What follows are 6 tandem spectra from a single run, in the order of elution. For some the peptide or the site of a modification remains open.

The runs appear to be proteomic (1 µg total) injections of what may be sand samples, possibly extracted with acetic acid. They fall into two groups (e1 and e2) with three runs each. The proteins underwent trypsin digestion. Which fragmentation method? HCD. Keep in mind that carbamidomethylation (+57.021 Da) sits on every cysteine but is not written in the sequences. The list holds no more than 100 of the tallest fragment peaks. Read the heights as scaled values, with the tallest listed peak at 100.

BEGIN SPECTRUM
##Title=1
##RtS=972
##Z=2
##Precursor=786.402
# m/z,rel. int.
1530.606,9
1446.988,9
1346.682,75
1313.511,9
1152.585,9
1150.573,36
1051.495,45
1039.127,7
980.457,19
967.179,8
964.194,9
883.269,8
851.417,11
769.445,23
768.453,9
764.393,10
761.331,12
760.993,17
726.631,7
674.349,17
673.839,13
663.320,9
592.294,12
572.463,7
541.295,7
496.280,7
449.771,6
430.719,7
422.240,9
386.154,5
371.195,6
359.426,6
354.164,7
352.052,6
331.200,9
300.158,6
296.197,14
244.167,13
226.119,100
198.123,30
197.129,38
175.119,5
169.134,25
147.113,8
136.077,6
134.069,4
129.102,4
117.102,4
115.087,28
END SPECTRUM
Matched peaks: 129.10 (y1-H2O) | 147.11 (y1) | 169.13 (internal PV-CO) | 197.13 (internal PV) | 198.12 (a2) | 226.12 (b2) | 244.17 (y2) | 296.20 (internal PVV) | 300.16 (internal VAE) | 331.20 (y3) | 422.24 (b4) | 496.28 (internal PVVAE) | 592.29 (y6) | 663.32 (y7) | 673.84 (y14^2+) | 764.39 (y8) | 851.42 (y9) | 980.46 (y10) | 1051.50 (y11) | 1150.57 (y12) | 1346.68 (y14)
Candidate peptides:
  PQPVVAESTASSSSPK 99%
Calculated monoisotopic mass: 1570.7839 Da
Measured neutral mass: 1570.789 Da

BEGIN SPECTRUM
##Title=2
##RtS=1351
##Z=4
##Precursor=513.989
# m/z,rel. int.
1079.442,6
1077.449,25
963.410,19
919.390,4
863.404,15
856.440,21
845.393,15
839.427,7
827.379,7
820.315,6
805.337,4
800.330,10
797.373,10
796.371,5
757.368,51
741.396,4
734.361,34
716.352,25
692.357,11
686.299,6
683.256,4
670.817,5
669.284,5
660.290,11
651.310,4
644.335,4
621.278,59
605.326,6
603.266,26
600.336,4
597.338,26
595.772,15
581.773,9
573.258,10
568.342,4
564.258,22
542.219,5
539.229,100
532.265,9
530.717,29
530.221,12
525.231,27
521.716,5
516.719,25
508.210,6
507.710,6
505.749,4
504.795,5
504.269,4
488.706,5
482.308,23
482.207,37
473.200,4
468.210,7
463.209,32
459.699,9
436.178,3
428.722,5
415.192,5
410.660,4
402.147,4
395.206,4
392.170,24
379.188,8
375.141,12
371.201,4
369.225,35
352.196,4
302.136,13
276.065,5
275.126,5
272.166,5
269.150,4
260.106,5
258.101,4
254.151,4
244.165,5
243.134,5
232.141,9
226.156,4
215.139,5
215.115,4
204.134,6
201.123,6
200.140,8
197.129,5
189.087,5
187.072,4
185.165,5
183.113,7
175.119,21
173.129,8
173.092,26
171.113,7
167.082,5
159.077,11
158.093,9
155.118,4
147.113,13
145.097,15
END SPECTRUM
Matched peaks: 145.10 (internal TA-CO) | 158.09 (y1-NH3) | 159.08 (b2) | 171.11 (internal LG) | 173.09 (internal TA) | 175.12 (y1) | 215.12 (y2-NH3) | 215.14 (internal IE-CO) | 232.14 (y2) | 243.13 (internal IE) | 275.13 (internal HH) | 302.14 (y6-H2O^2+) | 375.14 (y3-NH3) | 392.17 (y3) | 395.21 (b4) | 463.21 (y4) | 473.20 (b9-H2O^2+) | 482.21 (b9^2+) | 504.27 (a5) | 530.22 (b10-H2O^2+) | 530.72 (b10-NH3^2+) | 532.27 (b5) | 539.23 (b10^2+) | 564.26 (y5) | 595.77 (b11^2+) | 603.27 (y6-H2O) | 621.28 (y6) | 660.29 (b12^2+) | 716.35 (y7-H2O) | 734.36 (y7) | 845.39 (y8-H2O) | 863.40 (y8) | 963.41 (b9) | 1077.45 (b10)
Candidate peptides:
  TGVHHYN(-nh3)GNNIELGTACGR 35%
  TGVHHYNGN(-nh3)NIELGTACGR 35%
  something unlisted 30%
Same sequence; the site is what is uncertain.
Measured neutral mass: 2051.927 Da

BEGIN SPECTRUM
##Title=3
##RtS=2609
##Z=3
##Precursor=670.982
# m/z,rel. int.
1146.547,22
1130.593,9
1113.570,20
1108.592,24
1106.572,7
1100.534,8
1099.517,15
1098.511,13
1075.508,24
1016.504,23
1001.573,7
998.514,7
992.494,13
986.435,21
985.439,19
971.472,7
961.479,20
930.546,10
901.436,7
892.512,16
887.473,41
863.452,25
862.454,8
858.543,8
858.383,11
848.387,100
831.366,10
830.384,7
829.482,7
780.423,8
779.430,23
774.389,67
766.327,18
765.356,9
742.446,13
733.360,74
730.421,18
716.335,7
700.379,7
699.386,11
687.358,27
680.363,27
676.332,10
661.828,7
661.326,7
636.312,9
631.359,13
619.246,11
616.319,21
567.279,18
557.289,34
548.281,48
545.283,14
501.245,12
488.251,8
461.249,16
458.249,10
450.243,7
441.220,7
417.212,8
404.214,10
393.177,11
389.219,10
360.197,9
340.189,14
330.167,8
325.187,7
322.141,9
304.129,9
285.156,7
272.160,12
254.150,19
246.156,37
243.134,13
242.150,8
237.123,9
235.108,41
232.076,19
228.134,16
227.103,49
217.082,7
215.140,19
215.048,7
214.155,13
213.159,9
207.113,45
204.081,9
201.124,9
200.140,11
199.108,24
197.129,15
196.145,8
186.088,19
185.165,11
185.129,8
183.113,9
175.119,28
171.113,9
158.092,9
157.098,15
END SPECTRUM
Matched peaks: 158.09 (y1-NH3) | 175.12 (y1) | 204.08 (a2) | 232.08 (b2) | 246.16 (y2) | 285.16 (internal VAN) | 360.20 (y3) | 461.25 (y4) | 548.28 (y5) | 619.25 (b7) | 676.33 (y6) | 716.34 (y7-NH3) | 733.36 (y7) | 766.33 (b8) | 830.38 (y8-H2O) | 831.37 (y8-NH3) | 848.39 (y8) | 961.48 (y9) | 1075.51 (y10) | 1146.55 (y11)
Candidate peptides:
  ACSTAAGFVANIDGQSTNAR 99%
Calculated monoisotopic mass: 2009.9225 Da
Measured neutral mass: 2009.924 Da

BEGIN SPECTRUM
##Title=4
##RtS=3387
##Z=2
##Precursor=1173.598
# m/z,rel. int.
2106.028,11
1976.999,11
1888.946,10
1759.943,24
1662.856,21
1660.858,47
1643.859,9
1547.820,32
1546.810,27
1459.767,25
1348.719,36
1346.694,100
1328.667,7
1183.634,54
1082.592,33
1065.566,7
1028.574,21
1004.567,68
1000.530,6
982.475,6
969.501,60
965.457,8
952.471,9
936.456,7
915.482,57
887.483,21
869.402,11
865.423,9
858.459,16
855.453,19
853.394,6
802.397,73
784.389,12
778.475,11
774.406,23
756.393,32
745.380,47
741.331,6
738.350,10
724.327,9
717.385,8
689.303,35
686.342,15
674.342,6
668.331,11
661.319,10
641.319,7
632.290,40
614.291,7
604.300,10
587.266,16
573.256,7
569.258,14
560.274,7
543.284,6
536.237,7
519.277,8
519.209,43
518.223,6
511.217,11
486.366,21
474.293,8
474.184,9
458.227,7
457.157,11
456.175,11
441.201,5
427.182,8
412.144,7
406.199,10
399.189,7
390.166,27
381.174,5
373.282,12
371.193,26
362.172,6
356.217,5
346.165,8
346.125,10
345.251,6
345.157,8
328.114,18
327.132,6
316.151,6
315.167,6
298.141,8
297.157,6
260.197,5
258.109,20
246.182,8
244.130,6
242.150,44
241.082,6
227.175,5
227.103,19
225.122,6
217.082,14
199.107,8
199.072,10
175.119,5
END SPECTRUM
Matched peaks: 225.12 (b2-NH3) | 242.15 (b2) | 246.18 (y2) | 297.16 (internal NSI-H2O) | 298.14 (internal SEV-H2O) | 315.17 (internal NSI) | 316.15 (internal SEV) | 328.11 (internal ESE-H2O) | 345.25 (y3) | 346.13 (internal ESE) | 371.19 (b3) | 412.14 (internal N(-nh3)GQE) | 441.20 (b4-NH3) | 458.23 (b4) | 474.18 (internal QESE) | 474.29 (y4) | 569.26 (b5-H2O) | 587.27 (b5) | 668.33 (b6-H2O) | 686.34 (b6) | 756.39 (y7) | 855.45 (y8) | 869.40 (b8-H2O) | 952.47 (y9-NH3) | 969.50 (y9) | 982.48 (b9-H2O) | 1065.57 (y10-NH3) | 1082.59 (y10) | 1183.63 (y11) | 1328.67 (y12-H2O) | 1346.69 (y12) | 1459.77 (y13) | 1546.81 (y14) | 1547.82 (y14 13C) | 1643.86 (y15-NH3) | 1660.86 (y15) | 1759.94 (y16) | 1888.95 (y17)
Candidate peptides:
  LQESEVNSIYTLNVN(-nh3)GQEVVK 55%
  LQESEVNSIYTLNVNGQ(-nh3)EVVK 20%
  something unlisted 25%
Same sequence; the site is what is uncertain.
Measured neutral mass: 2345.181 Da

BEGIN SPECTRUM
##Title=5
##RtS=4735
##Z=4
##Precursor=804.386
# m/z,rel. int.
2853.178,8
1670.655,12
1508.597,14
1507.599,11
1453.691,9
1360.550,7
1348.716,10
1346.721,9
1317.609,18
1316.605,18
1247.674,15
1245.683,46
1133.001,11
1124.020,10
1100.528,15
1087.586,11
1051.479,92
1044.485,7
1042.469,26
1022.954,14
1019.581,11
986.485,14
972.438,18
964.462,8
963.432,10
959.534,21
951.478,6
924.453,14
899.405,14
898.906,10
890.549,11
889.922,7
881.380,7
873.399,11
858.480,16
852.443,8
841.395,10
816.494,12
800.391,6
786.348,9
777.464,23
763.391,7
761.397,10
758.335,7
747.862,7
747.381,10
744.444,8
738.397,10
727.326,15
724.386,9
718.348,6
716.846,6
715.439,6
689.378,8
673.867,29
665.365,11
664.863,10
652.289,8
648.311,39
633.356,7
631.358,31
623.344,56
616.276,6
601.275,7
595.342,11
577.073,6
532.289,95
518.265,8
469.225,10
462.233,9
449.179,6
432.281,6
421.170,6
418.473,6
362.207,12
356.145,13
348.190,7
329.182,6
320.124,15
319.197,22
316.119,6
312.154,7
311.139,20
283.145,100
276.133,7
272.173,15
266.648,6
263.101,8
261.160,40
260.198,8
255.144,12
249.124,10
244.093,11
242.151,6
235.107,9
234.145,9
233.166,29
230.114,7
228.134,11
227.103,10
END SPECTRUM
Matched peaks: 234.15 (y2) | 235.11 (b2) | 348.19 (y3) | 462.23 (y4) | 648.31 (y5) | 652.29 (b7) | 747.38 (b8-H2O) | 761.40 (y6) | 964.46 (b10) | 986.49 (y8-NH3)
Candidate peptides:
  FSSSATAIAQAMINATQTEETGNQIWNNSK with an M+1 precursor 85%
  something unlisted 15%
Calculated monoisotopic mass: 3212.5044 Da
Measured neutral mass: 3213.515 Da (M+1 peak)

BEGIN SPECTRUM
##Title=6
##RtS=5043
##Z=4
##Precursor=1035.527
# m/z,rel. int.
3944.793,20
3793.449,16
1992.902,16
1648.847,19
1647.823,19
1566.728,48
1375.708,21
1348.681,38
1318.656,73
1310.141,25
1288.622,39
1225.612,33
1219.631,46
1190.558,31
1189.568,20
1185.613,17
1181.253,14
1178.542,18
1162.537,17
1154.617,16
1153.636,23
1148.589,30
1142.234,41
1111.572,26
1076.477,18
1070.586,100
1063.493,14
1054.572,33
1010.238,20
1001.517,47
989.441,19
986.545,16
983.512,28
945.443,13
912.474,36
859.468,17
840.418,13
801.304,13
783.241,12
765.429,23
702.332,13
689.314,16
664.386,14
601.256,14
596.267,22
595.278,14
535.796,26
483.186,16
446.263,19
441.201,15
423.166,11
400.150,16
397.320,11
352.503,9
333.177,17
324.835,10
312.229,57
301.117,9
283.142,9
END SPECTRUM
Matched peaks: 283.14 (internal PNA) | 312.23 (b3) | 333.18 (y3) | 441.20 (internal PLDD) | 446.26 (y4) | 535.80 (y10^2+) | 689.31 (internal PLDDTF) | 765.43 (b8-H2O) | 912.47 (b9) | 983.51 (b10) | 1070.59 (y10) | 1111.57 (b11) | 1185.61 (y11) | 1225.61 (b12) | 1310.14 (y23-NH3^2+) | 1318.66 (y23^2+) | 1348.68 (y12)
Candidate peptides:
  VVLLGDGEEAQNYLPLDDTFYHSLVYDPNAQTLLADK with an M+2 precursor 90%
Calculated monoisotopic mass: 4136.0266 Da
Measured neutral mass: 4138.079 Da (M+2 peak)